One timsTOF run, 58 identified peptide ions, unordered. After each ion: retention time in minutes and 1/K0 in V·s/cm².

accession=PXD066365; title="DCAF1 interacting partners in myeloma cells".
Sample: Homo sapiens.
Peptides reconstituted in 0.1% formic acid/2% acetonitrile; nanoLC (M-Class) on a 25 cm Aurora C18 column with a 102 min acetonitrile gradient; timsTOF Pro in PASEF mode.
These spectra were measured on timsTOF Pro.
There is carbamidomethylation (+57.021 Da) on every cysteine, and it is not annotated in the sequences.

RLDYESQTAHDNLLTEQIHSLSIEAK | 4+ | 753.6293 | 85.3 min | 0.944
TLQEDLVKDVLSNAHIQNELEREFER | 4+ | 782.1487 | 104.5 min | 0.982
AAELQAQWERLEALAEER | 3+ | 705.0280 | 97.3 min | 0.901
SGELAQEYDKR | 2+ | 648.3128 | 33.8 min | 0.940
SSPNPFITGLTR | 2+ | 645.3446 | 75.5 min | 0.922
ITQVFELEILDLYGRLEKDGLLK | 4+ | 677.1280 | 112.8 min | 0.919
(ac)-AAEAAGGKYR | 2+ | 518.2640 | 34.5 min | 0.859
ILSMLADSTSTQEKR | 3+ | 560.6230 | 54.9 min | 0.826
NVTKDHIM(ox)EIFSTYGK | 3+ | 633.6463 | 67.4 min | 0.847
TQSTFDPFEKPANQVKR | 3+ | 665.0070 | 53.1 min | 0.887
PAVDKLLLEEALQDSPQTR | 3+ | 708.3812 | 90.3 min | 0.893
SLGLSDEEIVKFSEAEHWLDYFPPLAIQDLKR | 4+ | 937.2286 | 112.2 min | 1.119
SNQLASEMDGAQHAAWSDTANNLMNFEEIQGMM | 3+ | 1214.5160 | 110.9 min | 1.158
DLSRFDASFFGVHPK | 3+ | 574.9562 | 85.4 min | 0.856
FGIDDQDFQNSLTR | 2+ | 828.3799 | 84.7 min | 1.023
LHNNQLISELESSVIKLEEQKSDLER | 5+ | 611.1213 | 100.6 min | 0.876
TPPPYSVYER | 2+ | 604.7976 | 51.6 min | 0.886
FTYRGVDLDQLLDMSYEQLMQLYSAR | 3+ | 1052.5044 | 118.4 min | 1.034
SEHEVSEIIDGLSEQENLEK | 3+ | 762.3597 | 87.7 min | 0.895
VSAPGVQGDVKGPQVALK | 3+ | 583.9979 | 59.0 min | 0.836
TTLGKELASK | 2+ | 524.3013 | 32.6 min | 0.843
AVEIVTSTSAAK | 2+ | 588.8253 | 42.9 min | 0.882
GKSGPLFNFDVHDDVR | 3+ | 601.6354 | 70.8 min | 0.821
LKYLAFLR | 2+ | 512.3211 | 74.6 min | 0.860
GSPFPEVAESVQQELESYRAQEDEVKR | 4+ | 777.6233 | 97.0 min | 0.939
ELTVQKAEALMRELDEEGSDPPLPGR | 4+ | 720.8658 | 99.2 min | 0.936
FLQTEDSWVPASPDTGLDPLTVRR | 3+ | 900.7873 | 95.9 min | 0.962
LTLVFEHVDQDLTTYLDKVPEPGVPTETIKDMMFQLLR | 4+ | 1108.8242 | 117.1 min | 1.089
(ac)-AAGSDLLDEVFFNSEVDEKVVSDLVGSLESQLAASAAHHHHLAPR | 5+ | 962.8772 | 118.8 min | 1.129
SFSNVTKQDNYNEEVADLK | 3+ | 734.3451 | 64.1 min | 0.857
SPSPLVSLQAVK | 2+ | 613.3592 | 71.3 min | 0.906
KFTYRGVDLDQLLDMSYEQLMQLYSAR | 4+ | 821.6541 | 115.1 min | 0.968
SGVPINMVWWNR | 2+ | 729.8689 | 96.3 min | 0.967
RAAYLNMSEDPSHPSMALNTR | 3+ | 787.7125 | 64.6 min | 0.933
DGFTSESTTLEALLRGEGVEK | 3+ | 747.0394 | 101.5 min | 0.984
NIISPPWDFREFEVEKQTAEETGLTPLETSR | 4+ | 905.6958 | 102.7 min | 1.063
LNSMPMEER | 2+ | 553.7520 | 43.8 min | 0.838
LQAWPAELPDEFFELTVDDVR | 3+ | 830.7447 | 115.7 min | 1.031
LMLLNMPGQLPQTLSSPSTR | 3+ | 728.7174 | 99.8 min | 0.889
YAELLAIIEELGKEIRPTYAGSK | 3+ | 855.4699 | 112.7 min | 1.058
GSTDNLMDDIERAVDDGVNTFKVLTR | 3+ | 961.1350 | 118.3 min | 1.154
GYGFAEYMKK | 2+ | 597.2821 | 55.0 min | 0.900
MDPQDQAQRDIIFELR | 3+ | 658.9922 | 86.1 min | 0.826
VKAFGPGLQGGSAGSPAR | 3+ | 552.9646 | 45.2 min | 0.807
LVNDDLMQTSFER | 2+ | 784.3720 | 76.6 min | 1.001
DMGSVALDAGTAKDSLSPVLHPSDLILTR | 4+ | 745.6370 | 98.0 min | 0.969
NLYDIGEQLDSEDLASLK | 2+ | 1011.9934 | 100.5 min | 1.129
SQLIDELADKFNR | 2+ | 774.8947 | 85.7 min | 1.013
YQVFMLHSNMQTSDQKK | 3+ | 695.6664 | 57.3 min | 0.924
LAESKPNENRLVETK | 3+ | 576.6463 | 35.1 min | 0.854
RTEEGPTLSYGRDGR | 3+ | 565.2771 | 36.3 min | 0.849
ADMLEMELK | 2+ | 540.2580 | 73.9 min | 0.866
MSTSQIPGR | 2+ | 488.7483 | 38.4 min | 0.780
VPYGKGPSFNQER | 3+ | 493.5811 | 41.3 min | 0.793
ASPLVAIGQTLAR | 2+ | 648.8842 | 87.0 min | 0.936
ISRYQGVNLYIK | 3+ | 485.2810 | 59.8 min | 0.793
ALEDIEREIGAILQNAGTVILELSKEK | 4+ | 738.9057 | 119.1 min | 0.966
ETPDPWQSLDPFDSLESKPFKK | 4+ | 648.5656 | 98.4 min | 0.876